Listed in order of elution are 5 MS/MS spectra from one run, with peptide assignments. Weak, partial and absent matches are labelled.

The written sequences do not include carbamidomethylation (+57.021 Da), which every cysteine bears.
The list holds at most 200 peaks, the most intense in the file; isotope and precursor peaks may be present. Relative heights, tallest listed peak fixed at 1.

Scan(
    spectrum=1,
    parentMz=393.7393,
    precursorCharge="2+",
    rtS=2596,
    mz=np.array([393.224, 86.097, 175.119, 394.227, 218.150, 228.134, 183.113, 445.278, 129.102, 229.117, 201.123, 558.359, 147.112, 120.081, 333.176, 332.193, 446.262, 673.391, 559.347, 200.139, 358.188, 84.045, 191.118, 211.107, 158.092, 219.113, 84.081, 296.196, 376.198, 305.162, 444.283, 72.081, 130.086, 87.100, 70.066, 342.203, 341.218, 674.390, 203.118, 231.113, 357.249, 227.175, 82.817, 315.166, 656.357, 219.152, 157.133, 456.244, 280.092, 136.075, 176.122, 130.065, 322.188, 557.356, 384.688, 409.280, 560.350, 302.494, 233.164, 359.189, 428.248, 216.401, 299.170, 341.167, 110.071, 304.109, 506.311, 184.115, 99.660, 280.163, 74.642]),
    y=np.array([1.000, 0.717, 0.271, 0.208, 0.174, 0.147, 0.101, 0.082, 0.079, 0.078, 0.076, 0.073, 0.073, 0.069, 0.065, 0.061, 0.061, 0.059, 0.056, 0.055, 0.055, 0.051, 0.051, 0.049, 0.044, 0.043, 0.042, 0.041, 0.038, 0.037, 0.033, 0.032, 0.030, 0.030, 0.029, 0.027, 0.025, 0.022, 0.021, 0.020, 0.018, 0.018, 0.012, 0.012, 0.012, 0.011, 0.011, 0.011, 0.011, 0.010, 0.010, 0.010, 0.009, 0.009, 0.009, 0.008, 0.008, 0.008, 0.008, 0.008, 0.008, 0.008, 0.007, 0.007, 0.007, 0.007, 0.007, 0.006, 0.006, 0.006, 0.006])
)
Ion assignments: {"147.112": "y1 +K", "218.150": "y2 +A", "333.176": "y3 +N[Deamidated]", "446.262": "y4 +L", "559.347": "y5 +I", "673.391": "y6 +N", "228.134": "b2 +LN", "341.218": "b3 +I", "129.102": "y1-H2O", "130.086": "y1-NH3", "201.123": "y2-NH3", "315.166": "y3-H2O", "428.248": "y4-H2O", "656.357": "y6-NH3", "211.107": "b2-NH3", "200.139": "a2", "227.175": "internal-IL", "229.117": "internal-LN[Deamidated]", "342.203": "internal-ILN[Deamidated]", "456.244": "internal-NILN[Deamidated]", "84.081": "Imm-K-NH3", "86.097": "Imm-L/I", "87.100": "Imm-L/I isotope", "219.152": "y2 isotope", "560.350": "y5 isotope", "674.390": "y6 isotope"}
Rank 1: LNILN[Deamidated]AK 0.90
Explained intensity: 43%

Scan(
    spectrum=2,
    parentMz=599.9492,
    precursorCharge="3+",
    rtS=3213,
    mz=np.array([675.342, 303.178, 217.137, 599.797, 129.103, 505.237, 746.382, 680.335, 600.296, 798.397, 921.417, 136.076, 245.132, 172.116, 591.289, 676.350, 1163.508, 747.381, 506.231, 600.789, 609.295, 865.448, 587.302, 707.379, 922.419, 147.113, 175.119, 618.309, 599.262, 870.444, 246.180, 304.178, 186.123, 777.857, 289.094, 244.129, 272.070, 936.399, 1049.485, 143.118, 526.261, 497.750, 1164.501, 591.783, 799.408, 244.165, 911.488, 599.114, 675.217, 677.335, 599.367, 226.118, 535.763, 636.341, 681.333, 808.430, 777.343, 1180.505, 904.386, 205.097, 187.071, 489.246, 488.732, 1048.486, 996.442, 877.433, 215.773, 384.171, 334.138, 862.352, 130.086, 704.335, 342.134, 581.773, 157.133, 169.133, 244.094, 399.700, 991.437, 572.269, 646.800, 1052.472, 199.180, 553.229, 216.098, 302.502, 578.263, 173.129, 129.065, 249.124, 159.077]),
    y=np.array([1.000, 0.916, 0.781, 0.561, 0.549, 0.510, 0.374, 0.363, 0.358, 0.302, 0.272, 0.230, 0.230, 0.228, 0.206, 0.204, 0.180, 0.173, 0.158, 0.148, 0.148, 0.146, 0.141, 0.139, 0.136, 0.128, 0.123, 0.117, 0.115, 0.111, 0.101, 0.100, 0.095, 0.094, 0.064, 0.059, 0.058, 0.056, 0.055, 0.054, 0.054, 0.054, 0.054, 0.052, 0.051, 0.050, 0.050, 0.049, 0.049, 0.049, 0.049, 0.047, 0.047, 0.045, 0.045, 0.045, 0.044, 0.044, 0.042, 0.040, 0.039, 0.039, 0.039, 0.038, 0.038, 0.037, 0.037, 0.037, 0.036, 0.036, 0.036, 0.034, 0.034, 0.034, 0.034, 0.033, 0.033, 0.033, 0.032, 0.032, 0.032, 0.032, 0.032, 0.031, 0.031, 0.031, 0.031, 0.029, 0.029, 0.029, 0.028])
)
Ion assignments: {"175.119": "y1 +R", "303.178": "y2 +Q", "505.237": "y4 +SD", "618.309": "y5 +I", "675.342": "y6 +G", "746.382": "y7 +A", "877.433": "y8 +M", "1048.486": "y10 +GN", "1163.508": "y11 +N[Deamidated]", "777.343": "y14++ +FDK", "245.132": "b2 +ML", "921.417": "b8", "1052.472": "b9 +M", "1180.505": "b11 +AG", "904.386": "b8-NH3", "217.137": "a2", "129.065": "internal-AG", "216.098": "internal-DQ-CO", "244.094": "internal-DQ", "244.129": "internal-DK", "304.178": "y2 isotope", "676.350": "y6 isotope", "747.381": "y7 isotope", "922.419": "b8 isotope"}
Rank 1: MLFDKN[Deamidated]GNMAGISDQR 0.95 or MLFDKNGN[Deamidated]MAGISDQR 0.05
Explained intensity: 47%

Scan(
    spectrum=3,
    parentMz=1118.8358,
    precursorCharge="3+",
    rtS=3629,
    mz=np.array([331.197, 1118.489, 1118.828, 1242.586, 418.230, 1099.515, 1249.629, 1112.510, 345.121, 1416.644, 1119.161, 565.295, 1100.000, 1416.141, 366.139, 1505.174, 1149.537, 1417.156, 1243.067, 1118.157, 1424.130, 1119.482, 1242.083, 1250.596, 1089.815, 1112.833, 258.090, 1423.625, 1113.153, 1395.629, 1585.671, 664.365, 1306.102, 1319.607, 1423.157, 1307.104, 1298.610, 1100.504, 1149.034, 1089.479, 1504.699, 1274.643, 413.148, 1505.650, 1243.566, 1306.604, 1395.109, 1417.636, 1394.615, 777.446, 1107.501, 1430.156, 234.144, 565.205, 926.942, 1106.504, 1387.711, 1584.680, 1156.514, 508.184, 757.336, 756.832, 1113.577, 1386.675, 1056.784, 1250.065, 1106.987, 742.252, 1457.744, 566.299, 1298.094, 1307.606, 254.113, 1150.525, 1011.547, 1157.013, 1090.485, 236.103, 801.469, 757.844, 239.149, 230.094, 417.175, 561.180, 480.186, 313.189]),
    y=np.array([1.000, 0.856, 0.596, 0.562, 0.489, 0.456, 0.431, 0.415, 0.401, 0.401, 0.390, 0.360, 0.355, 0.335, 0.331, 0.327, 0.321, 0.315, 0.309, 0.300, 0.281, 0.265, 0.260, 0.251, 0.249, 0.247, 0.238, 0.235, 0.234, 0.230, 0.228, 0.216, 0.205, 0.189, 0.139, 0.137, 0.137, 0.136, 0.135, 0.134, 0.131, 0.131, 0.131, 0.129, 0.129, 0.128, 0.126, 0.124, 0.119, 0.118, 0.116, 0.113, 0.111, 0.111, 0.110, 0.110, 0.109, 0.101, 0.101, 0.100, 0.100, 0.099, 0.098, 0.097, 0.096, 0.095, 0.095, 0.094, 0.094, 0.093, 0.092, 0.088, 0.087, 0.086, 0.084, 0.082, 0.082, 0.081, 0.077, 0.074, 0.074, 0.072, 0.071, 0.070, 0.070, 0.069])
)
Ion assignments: {"234.144": "y2 +SK", "331.197": "y3 +P", "418.230": "y4 +S", "565.295": "y5 +F", "664.365": "y6 +V", "777.446": "y7 +L", "1011.547": "y9 +AY", "1249.629": "y11 +HT", "1457.744": "y13 +AH", "926.942": "y16++ +HEE", "1099.515": "y19++ +SEE", "1149.034": "y20++ +V", "1250.065": "y21++ +W[Oxidation]", "1395.629": "y23++ +YQ", "1585.671": "y26++ +CYG", "1089.815": "y27+++ +P", "345.121": "b3 +SPC", "508.184": "b4 +Y", "565.205": "b5 +G", "313.189": "y3-H2O", "480.186": "a4", "1113.153": "precursor-NH3+++", "1118.828": "precursor+++", "566.299": "y5 isotope", "1119.161": "precursor+++ isotope", "1149.537": "y20++ isotope"}
Rank 1: SPCYGYQW[Oxidation]VSEEHEEAHHTAYLVFSPSK 0.40

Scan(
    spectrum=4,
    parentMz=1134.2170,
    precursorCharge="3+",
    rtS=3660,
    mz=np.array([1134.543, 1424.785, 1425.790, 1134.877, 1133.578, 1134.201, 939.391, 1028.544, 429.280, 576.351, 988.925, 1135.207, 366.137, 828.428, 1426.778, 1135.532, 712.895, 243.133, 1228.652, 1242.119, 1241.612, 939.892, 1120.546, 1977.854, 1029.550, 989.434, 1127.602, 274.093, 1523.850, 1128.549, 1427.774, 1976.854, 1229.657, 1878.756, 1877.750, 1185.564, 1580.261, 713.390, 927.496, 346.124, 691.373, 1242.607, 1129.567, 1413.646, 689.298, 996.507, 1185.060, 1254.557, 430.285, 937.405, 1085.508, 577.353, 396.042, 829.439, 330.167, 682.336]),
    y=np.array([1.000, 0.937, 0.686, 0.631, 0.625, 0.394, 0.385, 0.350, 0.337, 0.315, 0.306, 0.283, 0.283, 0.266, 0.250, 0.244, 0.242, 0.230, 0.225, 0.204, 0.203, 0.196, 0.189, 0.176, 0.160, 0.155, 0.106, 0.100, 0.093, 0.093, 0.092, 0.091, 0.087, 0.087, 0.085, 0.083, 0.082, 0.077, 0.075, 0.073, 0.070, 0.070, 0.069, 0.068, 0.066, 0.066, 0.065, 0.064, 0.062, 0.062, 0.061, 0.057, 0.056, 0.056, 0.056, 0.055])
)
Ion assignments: {"429.280": "y4", "576.351": "y5 +F", "691.373": "y6 +D", "828.428": "y7 +H", "927.496": "y8 +V", "1028.544": "y9 +T", "1127.602": "y10 +V", "1228.652": "y11 +T", "1424.785": "y13 +PV", "712.895": "y13++", "1523.850": "y14 +V", "1120.546": "y21++", "1185.060": "y22++ +E", "1241.612": "y23++ +L", "243.133": "b2 +LE", "330.167": "b3 +S", "689.298": "b6 +EET", "1877.750": "b17", "939.391": "b17++", "1976.854": "b18 +V", "988.925": "b18++", "1128.549": "precursor-NH3+++", "346.124": "internal-ESE", "430.285": "y4 isotope", "577.353": "y5 isotope", "829.439": "y7 isotope", "939.892": "b17++ isotope", "989.434": "b18++ isotope", "1029.550": "y9 isotope", "1185.564": "y22++ isotope", "1229.657": "y11 isotope", "1242.119": "y23++ isotope", "1425.790": "y13 isotope", "1878.756": "b17 isotope", "1977.854": "b18 isotope"}
Rank 1: LESEETMVLEAHDAQGDVPVTVTVHDFPGKK plus a sodium ion in place of a proton (+21.982 Da), site not determined 0.90

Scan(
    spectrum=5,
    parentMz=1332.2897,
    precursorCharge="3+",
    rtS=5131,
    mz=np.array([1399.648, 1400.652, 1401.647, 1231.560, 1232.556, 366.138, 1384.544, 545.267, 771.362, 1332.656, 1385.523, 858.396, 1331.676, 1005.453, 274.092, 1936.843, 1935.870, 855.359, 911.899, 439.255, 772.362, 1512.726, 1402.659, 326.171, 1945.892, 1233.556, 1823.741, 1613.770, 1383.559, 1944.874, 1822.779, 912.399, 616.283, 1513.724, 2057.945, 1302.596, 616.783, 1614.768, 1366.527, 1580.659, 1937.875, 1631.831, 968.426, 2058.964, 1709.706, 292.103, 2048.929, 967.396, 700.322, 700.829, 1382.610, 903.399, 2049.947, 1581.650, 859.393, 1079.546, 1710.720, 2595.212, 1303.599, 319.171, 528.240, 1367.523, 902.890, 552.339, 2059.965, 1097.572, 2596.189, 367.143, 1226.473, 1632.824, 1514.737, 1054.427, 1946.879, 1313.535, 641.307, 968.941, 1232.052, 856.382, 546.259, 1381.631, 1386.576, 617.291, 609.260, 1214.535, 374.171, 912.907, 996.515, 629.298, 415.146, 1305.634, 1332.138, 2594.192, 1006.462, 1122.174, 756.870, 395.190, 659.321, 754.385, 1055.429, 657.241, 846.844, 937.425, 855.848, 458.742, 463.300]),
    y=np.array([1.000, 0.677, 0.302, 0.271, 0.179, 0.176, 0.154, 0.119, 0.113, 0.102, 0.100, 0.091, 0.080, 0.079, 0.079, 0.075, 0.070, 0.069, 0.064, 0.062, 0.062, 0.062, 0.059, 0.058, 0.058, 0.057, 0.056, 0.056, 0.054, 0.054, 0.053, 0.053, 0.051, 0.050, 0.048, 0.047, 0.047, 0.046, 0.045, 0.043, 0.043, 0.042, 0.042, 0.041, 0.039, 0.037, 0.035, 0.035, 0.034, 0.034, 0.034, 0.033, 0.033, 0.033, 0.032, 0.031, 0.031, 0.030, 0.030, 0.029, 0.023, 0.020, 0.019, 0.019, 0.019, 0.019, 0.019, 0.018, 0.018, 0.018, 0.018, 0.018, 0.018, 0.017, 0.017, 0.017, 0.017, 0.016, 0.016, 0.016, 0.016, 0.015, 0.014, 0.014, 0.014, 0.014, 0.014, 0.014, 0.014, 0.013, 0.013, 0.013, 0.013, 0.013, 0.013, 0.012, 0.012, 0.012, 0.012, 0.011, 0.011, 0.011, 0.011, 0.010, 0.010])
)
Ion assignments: {"319.171": "y3 +SGR", "545.267": "y5 +PE", "771.362": "y7 +PE", "858.396": "y8 +S", "1005.453": "y9 +F", "1231.560": "y11 +PE", "616.283": "y11++", "1302.596": "y12 +A", "1399.648": "y13 +P", "700.322": "y13++", "1512.726": "y14 +L", "756.870": "y14++", "1613.770": "y15 +T", "1944.874": "y18 +SDE", "2057.945": "y19 +L", "1386.576": "b13", "856.382": "b16++ +PVE", "1937.875": "b18 +LI", "528.240": "y5-NH3", "1214.535": "y11-NH3", "1381.631": "y13-H2O", "1382.610": "y13-NH3", "326.171": "internal-PVE", "374.171": "internal-PEF", "395.190": "internal-PAPE", "439.255": "internal-PVEL", "552.339": "internal-PVELI", "616.783": "y11++ isotope", "700.829": "y13++ isotope", "772.362": "y7 isotope", "859.393": "y8 isotope", "1006.462": "y9 isotope", "1232.556": "y11 isotope", "1233.556": "y11 2nd isotope", "1303.599": "y12 isotope", "1400.652": "y13 isotope", "1401.647": "y13 2nd isotope", "1402.659": "y13 3rd isotope", "1513.724": "y14 isotope", "1514.737": "y14 2nd isotope", "1614.768": "y15 isotope", "1945.892": "y18 isotope", "2058.964": "y19 isotope", "2059.965": "y19 2nd isotope"}
Rank 1: LHDNQNGW[Trp->Kynurenin]SGDSAPVELILSDETLPAPEFSPEPESGR 0.30

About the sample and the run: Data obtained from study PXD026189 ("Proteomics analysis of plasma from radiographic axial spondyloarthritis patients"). Source organism: Homo sapiens. Plasma proteomics of biologic-naive axial spondyloarthritis patients before and during treatment with the TNF inhibitor adalimumab, sampled at baseline, day 3-5, week 2 and week 14. Patients were classified as responders or non-responders by ASAS20 at week 14 to find markers of treatment effect and response. Conditions of this sample: material: depleted plasma; treatment: adalimumab; clinical group: axial spondyloarthritis, non-responder. Digestion enzyme: trypsin. Acquisition was done on Q Exactive HF.